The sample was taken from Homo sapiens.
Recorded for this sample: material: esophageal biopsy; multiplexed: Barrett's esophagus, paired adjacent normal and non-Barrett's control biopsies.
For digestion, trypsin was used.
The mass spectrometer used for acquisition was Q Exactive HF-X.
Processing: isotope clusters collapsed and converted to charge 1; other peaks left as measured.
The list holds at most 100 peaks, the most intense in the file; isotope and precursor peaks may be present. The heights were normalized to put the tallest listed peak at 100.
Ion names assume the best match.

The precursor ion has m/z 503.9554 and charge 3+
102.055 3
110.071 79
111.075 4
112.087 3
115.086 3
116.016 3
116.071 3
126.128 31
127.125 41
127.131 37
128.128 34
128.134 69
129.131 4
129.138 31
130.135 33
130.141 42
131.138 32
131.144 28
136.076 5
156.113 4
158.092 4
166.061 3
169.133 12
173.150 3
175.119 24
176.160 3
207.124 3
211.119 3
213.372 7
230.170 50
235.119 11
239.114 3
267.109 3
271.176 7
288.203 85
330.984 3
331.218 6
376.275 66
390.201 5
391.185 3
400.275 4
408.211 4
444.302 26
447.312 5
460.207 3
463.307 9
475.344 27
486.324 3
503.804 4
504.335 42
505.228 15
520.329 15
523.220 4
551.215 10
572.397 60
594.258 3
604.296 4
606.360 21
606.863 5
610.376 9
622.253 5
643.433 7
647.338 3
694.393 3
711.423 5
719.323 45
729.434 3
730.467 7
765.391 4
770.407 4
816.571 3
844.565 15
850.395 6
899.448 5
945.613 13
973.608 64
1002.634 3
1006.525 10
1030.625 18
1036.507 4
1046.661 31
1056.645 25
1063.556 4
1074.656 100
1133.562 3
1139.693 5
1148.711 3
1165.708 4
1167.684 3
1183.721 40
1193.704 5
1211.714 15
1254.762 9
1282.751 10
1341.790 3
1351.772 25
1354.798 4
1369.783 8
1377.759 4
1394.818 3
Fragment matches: 376.275 = y(1) +K[TMT6plex] | 463.307 = y(2) +S | 520.329 = y(3) +G | 694.393 = y(5) +SS | 331.218 = b(1) +[TMT6plex]-T | 444.302 = b(2) +L | 729.434 = b(5) +PST | 610.376 = b(4)-H2O | 711.423 = b(5)-H2O | 230.170 = intact tag | 126.128 = reporter | 127.125 = reporter | 127.131 = reporter | 128.128 = reporter | 128.134 = reporter | 129.131 = reporter | 129.138 = reporter | 130.135 = reporter | 130.141 = reporter | 131.138 = reporter | 131.144 = reporter
Proposed peptide: [TMT6plex]-TLPSTSSSGSK[TMT6plex] (0.90)
Modifications: a TMT 6/10/11-plex tag on the N-terminus and a TMT 6/10/11-plex tag on K11
Elemental formula: C58[13C]8H114N14[15N]2O23
Calculated mass: 1508.8452 Da
Matched intensity: 36%
From protein: Nuclear factor 1 C-type (NFIC, P08651)
Organism: Homo sapiens
Order taken from the database: P3-T5